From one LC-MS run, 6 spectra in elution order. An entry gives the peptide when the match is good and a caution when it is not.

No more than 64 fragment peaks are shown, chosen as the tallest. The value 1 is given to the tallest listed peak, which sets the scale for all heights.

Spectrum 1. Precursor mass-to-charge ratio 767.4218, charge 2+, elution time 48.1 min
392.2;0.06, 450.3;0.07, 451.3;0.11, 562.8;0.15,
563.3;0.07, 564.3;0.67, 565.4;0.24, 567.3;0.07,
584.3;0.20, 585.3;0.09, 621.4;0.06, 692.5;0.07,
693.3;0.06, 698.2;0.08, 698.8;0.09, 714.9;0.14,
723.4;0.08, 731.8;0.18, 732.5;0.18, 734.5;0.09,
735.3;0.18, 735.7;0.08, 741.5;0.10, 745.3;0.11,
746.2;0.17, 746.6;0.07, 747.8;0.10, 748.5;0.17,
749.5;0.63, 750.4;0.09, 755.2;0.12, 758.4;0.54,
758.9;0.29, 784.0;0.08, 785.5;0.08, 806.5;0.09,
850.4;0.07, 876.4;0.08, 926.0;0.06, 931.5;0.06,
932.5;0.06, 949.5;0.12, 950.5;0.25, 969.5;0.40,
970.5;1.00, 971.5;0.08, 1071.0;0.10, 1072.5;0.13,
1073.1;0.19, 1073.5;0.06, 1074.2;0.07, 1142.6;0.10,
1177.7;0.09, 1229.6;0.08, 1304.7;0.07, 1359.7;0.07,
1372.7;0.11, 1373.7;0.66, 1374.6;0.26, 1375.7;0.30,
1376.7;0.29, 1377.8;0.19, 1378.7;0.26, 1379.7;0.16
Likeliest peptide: [TMTpro]-SGDGAGTVPLAQR with an M+1 precursor (high)
Ions assigned:
392.2;0.06 [b1], 450.3;0.07 [?], 451.3;0.11 [?], 562.8;0.15 [?],
563.3;0.07 [?], 564.3;0.67 [b3], 565.4;0.24 [b3 13C], 567.3;0.07 [y5-NH3],
584.3;0.20 [y5], 585.3;0.09 [y5 13C], 621.4;0.06 [b4], 692.5;0.07 [b5],
693.3;0.06 [?], 698.2;0.08 [?], 698.8;0.09 [?], 714.9;0.14 [?],
723.4;0.08 [?], 731.8;0.18 [?], 732.5;0.18 [?], 734.5;0.09 [?],
735.3;0.18 [?], 735.7;0.08 [?], 741.5;0.10 [?], 745.3;0.11 [?],
746.2;0.17 [?], 746.6;0.07 [?], 747.8;0.10 [?], 748.5;0.17 [?],
749.5;0.63 [b6], 750.4;0.09 [b6 13C], 755.2;0.12 [?], 758.4;0.54 [precursor-H2O++],
758.9;0.29 [?], 784.0;0.08 [?], 785.5;0.08 [?], 806.5;0.09 [?],
850.4;0.07 [b7], 876.4;0.08 [?], 926.0;0.06 [?], 931.5;0.06 [b8-H2O],
932.5;0.06 [b8-NH3], 949.5;0.12 [b8], 950.5;0.25 [?], 969.5;0.40 [y10],
970.5;1.00 [?], 971.5;0.08 [?], 1071.0;0.10 [?], 1072.5;0.13 [?],
1073.1;0.19 [?], 1073.5;0.06 [?], 1074.2;0.07 [?], 1142.6;0.10 [?],
1177.7;0.09 [?], 1229.6;0.08 [?], 1304.7;0.07 [?], 1359.7;0.07 [?],
1372.7;0.11 [?], 1373.7;0.66 [?], 1374.6;0.26 [?], 1375.7;0.30 [?],
1376.7;0.29 [?], 1377.8;0.19 [?], 1378.7;0.26 [?], 1379.7;0.16 [?]

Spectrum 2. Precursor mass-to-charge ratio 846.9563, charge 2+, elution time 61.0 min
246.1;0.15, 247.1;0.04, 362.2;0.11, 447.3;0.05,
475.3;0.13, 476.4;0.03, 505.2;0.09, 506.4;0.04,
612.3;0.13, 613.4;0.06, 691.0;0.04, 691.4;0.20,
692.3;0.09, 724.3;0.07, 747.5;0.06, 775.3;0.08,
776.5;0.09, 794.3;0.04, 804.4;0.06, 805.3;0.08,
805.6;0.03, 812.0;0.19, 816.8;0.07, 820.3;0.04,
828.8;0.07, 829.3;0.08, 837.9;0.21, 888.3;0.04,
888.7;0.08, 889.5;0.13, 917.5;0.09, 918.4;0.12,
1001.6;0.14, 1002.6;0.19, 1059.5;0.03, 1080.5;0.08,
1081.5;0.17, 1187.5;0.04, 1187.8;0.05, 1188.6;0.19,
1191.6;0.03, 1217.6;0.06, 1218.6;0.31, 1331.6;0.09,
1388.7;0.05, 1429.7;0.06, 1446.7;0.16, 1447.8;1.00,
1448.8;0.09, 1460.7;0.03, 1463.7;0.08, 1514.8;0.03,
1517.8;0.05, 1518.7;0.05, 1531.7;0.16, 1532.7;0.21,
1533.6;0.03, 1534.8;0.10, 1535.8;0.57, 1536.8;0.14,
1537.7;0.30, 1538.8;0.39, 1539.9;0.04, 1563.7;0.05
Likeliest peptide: [TMTpro]-GIHYLIGEGSDAR with an M+1 precursor (high)
Ions assigned:
246.1;0.15 [y2], 247.1;0.04 [?], 362.2;0.11 [b1], 447.3;0.05 [a2],
475.3;0.13 [b2], 476.4;0.03 [b2 13C], 505.2;0.09 [y5], 506.4;0.04 [y5 13C],
612.3;0.13 [b3], 613.4;0.06 [b3 13C], 691.0;0.04 [?], 691.4;0.20 [y7],
692.3;0.09 [y7 13C], 724.3;0.07 [?], 747.5;0.06 [a4], 775.3;0.08 [b4],
776.5;0.09 [?], 794.3;0.04 [?], 804.4;0.06 [y8], 805.3;0.08 [?],
805.6;0.03 [?], 812.0;0.19 [?], 816.8;0.07 [?], 820.3;0.04 [?],
828.8;0.07 [?], 829.3;0.08 [?], 837.9;0.21 [?], 888.3;0.04 [?],
888.7;0.08 [?], 889.5;0.13 [?], 917.5;0.09 [y9], 918.4;0.12 [?],
1001.6;0.14 [b6], 1002.6;0.19 [?], 1059.5;0.03 [?], 1080.5;0.08 [y10],
1081.5;0.17 [?], 1187.5;0.04 [?], 1187.8;0.05 [b8], 1188.6;0.19 [?],
1191.6;0.03 [?], 1217.6;0.06 [y11], 1218.6;0.31 [?], 1331.6;0.09 [b10],
1388.7;0.05 [?], 1429.7;0.06 [b11-NH3], 1446.7;0.16 [b11], 1447.8;1.00 [?],
1448.8;0.09 [?], 1460.7;0.03 [?], 1463.7;0.08 [?], 1514.8;0.03 [?],
1517.8;0.05 [b12], 1518.7;0.05 [b12 13C], 1531.7;0.16 [?], 1532.7;0.21 [?],
1533.6;0.03 [?], 1534.8;0.10 [?], 1535.8;0.57 [?], 1536.8;0.14 [?],
1537.7;0.30 [?], 1538.8;0.39 [?], 1539.9;0.04 [?], 1563.7;0.05 [?]

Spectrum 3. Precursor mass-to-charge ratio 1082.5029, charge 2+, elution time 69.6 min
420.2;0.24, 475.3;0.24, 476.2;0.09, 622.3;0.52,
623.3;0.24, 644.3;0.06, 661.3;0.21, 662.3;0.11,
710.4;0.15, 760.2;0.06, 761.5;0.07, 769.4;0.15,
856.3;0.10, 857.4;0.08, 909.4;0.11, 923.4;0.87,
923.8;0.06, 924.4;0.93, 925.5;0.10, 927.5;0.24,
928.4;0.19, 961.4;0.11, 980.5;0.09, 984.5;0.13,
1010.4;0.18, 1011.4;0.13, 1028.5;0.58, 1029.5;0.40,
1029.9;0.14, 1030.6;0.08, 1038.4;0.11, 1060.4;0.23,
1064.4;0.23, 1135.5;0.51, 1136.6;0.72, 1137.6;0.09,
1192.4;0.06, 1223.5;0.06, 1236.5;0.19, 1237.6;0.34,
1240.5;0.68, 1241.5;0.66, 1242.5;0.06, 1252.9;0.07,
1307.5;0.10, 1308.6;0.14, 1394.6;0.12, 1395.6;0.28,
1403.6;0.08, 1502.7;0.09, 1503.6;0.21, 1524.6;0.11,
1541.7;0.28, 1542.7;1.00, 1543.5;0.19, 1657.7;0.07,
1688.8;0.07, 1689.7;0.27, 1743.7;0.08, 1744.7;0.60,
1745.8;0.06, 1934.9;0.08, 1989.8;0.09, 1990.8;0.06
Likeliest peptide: [TMTpro]-DSDFSATPDYVGEGGWR with an M+1 precursor (high)
Ions assigned:
420.2;0.24 [b1], 475.3;0.24 [y4], 476.2;0.09 [y4 13C], 622.3;0.52 [b3],
623.3;0.24 [b3 13C], 644.3;0.06 [y6-NH3], 661.3;0.21 [y6], 662.3;0.11 [y6 13C],
710.4;0.15 [?], 760.2;0.06 [y7], 761.5;0.07 [?], 769.4;0.15 [b4],
856.3;0.10 [b5], 857.4;0.08 [?], 909.4;0.11 [b6-H2O], 923.4;0.87 [y8],
923.8;0.06 [?], 924.4;0.93 [?], 925.5;0.10 [?], 927.5;0.24 [b6],
928.4;0.19 [?], 961.4;0.11 [?], 980.5;0.09 [?], 984.5;0.13 [?],
1010.4;0.18 [b7-H2O], 1011.4;0.13 [b7-H2O 13C], 1028.5;0.58 [b7], 1029.5;0.40 [b7 13C],
1029.9;0.14 [?], 1030.6;0.08 [?], 1038.4;0.11 [y9], 1060.4;0.23 [?],
1064.4;0.23 [?], 1135.5;0.51 [y10], 1136.6;0.72 [?], 1137.6;0.09 [?],
1192.4;0.06 [?], 1223.5;0.06 [b9-NH3], 1236.5;0.19 [y11], 1237.6;0.34 [?],
1240.5;0.68 [b9], 1241.5;0.66 [b9 13C], 1242.5;0.06 [?], 1252.9;0.07 [?],
1307.5;0.10 [y12], 1308.6;0.14 [?], 1394.6;0.12 [y13], 1395.6;0.28 [?],
1403.6;0.08 [b10], 1502.7;0.09 [b11], 1503.6;0.21 [?], 1524.6;0.11 [y14-NH3],
1541.7;0.28 [y14], 1542.7;1.00 [?], 1543.5;0.19 [?], 1657.7;0.07 [?],
1688.8;0.07 [b13], 1689.7;0.27 [?], 1743.7;0.08 [y16], 1744.7;0.60 [?],
1745.8;0.06 [b14], 1934.9;0.08 [?], 1989.8;0.09 [?], 1990.8;0.06 [?]

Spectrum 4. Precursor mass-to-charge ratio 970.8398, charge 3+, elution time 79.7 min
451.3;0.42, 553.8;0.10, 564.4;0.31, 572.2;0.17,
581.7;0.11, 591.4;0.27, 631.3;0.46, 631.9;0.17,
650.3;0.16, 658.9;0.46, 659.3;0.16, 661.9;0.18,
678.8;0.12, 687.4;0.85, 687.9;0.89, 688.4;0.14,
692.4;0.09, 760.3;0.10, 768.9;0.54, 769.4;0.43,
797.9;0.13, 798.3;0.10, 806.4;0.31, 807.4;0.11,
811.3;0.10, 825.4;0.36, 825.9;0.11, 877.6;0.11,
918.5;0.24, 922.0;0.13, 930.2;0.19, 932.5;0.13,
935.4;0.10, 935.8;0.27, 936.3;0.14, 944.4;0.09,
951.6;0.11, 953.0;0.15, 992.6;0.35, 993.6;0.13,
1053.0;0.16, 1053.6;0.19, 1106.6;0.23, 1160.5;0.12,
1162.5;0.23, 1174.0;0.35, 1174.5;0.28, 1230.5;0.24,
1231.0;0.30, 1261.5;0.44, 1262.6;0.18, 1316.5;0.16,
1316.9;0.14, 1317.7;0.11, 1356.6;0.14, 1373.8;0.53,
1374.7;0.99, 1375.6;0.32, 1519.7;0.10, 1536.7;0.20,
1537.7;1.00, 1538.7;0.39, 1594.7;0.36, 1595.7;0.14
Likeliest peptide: [TMTpro]-TGQPDDEDVLYGPLNN[Deamidated]ANQLK[TMTpro] (fairly high); alternatively [TMTpro]-TGQPDDEDVLYGPLN[Deamidated]NANQLK[TMTpro] (very low)
Same sequence; the site is what is uncertain.
Ions assigned, assuming the first:
451.3;0.42 [y1], 553.8;0.10 [y7++], 564.4;0.31 [y2], 572.2;0.17 [?],
581.7;0.11 [?], 591.4;0.27 [b3], 631.3;0.46 [b9++], 631.9;0.17 [?],
650.3;0.16 [?], 658.9;0.46 [y9++], 659.3;0.16 [?], 661.9;0.18 [?],
678.8;0.12 [?], 687.4;0.85 [y10++], 687.9;0.89 [?], 688.4;0.14 [?],
692.4;0.09 [y3], 760.3;0.10 [b11-H2O++ or y11-NH3++], 768.9;0.54 [y11++], 769.4;0.43 [?],
797.9;0.13 [b12++], 798.3;0.10 [?], 806.4;0.31 [y4], 807.4;0.11 [y4 13C],
811.3;0.10 [?], 825.4;0.36 [y12++], 825.9;0.11 [?], 877.6;0.11 [y5],
918.5;0.24 [b6], 922.0;0.13 [?], 930.2;0.19 [?], 932.5;0.13 [y14++],
935.4;0.10 [?], 935.8;0.27 [?], 936.3;0.14 [?], 944.4;0.09 [?],
951.6;0.11 [?], 953.0;0.15 [?], 992.6;0.35 [y6], 993.6;0.13 [y6 13C],
1053.0;0.16 [b17++], 1053.6;0.19 [?], 1106.6;0.23 [y7], 1160.5;0.12 [y18++],
1162.5;0.23 [b8], 1174.0;0.35 [b19++], 1174.5;0.28 [?], 1230.5;0.24 [b20++],
1231.0;0.30 [?], 1261.5;0.44 [b9], 1262.6;0.18 [b9 13C], 1316.5;0.16 [?],
1316.9;0.14 [?], 1317.7;0.11 [?], 1356.6;0.14 [b10-H2O or y10-NH3], 1373.8;0.53 [y10],
1374.7;0.99 [b10], 1375.6;0.32 [b10 13C], 1519.7;0.10 [b11-H2O or y11-NH3], 1536.7;0.20 [y11],
1537.7;1.00 [b11], 1538.7;0.39 [b11 13C], 1594.7;0.36 [b12], 1595.7;0.14 [b12 13C]

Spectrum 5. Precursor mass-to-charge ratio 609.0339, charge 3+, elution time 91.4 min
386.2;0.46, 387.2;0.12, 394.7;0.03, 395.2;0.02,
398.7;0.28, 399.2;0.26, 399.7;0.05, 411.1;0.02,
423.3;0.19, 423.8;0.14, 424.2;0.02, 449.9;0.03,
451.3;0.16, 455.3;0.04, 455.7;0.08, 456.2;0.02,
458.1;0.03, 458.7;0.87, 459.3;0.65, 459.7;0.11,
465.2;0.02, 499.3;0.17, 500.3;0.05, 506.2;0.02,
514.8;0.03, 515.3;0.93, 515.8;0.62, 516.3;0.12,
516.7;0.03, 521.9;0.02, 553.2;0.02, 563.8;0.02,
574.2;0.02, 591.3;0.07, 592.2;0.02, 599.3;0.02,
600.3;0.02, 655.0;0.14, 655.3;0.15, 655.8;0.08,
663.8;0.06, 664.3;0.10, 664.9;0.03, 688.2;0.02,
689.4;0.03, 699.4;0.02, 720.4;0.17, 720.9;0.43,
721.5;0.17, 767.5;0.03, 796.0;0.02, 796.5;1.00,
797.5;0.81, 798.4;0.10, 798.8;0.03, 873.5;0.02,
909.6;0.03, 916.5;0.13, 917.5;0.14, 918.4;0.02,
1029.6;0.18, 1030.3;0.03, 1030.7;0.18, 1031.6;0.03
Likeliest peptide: [TMTpro]-AAIEVGALPSLLPGGR (fairly high)
Ions assigned:
386.2;0.46 [y4], 387.2;0.12 [y4 13C], 394.7;0.03 [?], 395.2;0.02 [?],
398.7;0.28 [y8++], 399.2;0.26 [?], 399.7;0.05 [?], 411.1;0.02 [?],
423.3;0.19 [b6++], 423.8;0.14 [?], 424.2;0.02 [?], 449.9;0.03 [?],
451.3;0.16 [?], 455.3;0.04 [?], 455.7;0.08 [y9++], 456.2;0.02 [?],
458.1;0.03 [?], 458.7;0.87 [b7++], 459.3;0.65 [?], 459.7;0.11 [?],
465.2;0.02 [?], 499.3;0.17 [y5], 500.3;0.05 [y5 13C], 506.2;0.02 [?],
514.8;0.03 [?], 515.3;0.93 [b8++], 515.8;0.62 [?], 516.3;0.12 [?],
516.7;0.03 [?], 521.9;0.02 [?], 553.2;0.02 [?], 563.8;0.02 [b9++],
574.2;0.02 [?], 591.3;0.07 [?], 592.2;0.02 [?], 599.3;0.02 [?],
600.3;0.02 [?], 655.0;0.14 [b11-H2O++], 655.3;0.15 [?], 655.8;0.08 [?],
663.8;0.06 [?], 664.3;0.10 [b11++], 664.9;0.03 [?], 688.2;0.02 [?],
689.4;0.03 [b4], 699.4;0.02 [y7], 720.4;0.17 [?], 720.9;0.43 [b12++],
721.5;0.17 [?], 767.5;0.03 [?], 796.0;0.02 [?], 796.5;1.00 [y8],
797.5;0.81 [?], 798.4;0.10 [?], 798.8;0.03 [?], 873.5;0.02 [?],
909.6;0.03 [y9], 916.5;0.13 [b7], 917.5;0.14 [?], 918.4;0.02 [?],
1029.6;0.18 [b8], 1030.3;0.03 [?], 1030.7;0.18 [?], 1031.6;0.03 [?]

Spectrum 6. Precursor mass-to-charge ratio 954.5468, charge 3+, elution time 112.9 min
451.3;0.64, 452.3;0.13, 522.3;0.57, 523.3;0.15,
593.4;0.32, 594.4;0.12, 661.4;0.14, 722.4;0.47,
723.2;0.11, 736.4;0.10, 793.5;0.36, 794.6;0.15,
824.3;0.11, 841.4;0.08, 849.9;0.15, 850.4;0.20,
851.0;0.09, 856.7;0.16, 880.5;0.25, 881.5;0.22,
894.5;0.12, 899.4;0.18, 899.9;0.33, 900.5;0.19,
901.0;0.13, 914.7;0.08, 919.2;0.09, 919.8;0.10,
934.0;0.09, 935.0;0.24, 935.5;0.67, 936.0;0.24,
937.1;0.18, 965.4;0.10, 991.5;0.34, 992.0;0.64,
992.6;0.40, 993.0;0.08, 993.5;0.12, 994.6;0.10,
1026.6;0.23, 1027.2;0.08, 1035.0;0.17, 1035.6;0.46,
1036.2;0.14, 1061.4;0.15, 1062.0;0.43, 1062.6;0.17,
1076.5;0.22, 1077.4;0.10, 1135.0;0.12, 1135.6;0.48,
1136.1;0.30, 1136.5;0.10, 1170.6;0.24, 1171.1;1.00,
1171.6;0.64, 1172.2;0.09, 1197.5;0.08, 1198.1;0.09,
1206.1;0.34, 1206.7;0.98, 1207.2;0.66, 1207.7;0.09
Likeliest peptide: [TMTpro]-LQDPW[Trp->Kynurenin]QPALLDLVALSAEAAK[TMTpro] (very low)
Ions assigned:
451.3;0.64 [y1], 452.3;0.13 [y1 13C], 522.3;0.57 [y2], 523.3;0.15 [y2 13C],
593.4;0.32 [y3], 594.4;0.12 [y3 13C], 661.4;0.14 [b3], 722.4;0.47 [y4],
723.2;0.11 [y4 13C], 736.4;0.10 [b10++], 793.5;0.36 [y5], 794.6;0.15 [y5 13C],
824.3;0.11 [?], 841.4;0.08 [?], 849.9;0.15 [b12++], 850.4;0.20 [?],
851.0;0.09 [?], 856.7;0.16 [?], 880.5;0.25 [y6], 881.5;0.22 [?],
894.5;0.12 [?], 899.4;0.18 [?], 899.9;0.33 [b13++], 900.5;0.19 [?],
901.0;0.13 [?], 914.7;0.08 [?], 919.2;0.09 [?], 919.8;0.10 [?],
934.0;0.09 [?], 935.0;0.24 [?], 935.5;0.67 [b14++], 936.0;0.24 [?],
937.1;0.18 [?], 965.4;0.10 [?], 991.5;0.34 [?], 992.0;0.64 [b15++],
992.6;0.40 [?], 993.0;0.08 [?], 993.5;0.12 [y7], 994.6;0.10 [?],
1026.6;0.23 [?], 1027.2;0.08 [?], 1035.0;0.17 [b16++], 1035.6;0.46 [?],
1036.2;0.14 [?], 1061.4;0.15 [?], 1062.0;0.43 [?], 1062.6;0.17 [?],
1076.5;0.22 [b6], 1077.4;0.10 [b6 13C], 1135.0;0.12 [?], 1135.6;0.48 [b18++],
1136.1;0.30 [?], 1136.5;0.10 [?], 1170.6;0.24 [?], 1171.1;1.00 [b19++],
1171.6;0.64 [?], 1172.2;0.09 [?], 1197.5;0.08 [?], 1198.1;0.09 [?],
1206.1;0.34 [b20++], 1206.7;0.98 [?], 1207.2;0.66 [?], 1207.7;0.09 [?]

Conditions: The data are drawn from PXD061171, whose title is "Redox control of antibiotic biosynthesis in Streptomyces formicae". Organism: Streptomyces formicae. Conditions of this sample: material: whole-cell biomass; medium: SFM agar; time: 5 days growth. Proteins were subjected to digestion with trypsin. How were the spectra acquired? On Orbitrap Eclipse, using CID. Fragments were measured at unit resolution, so match them within 0.5 m/z.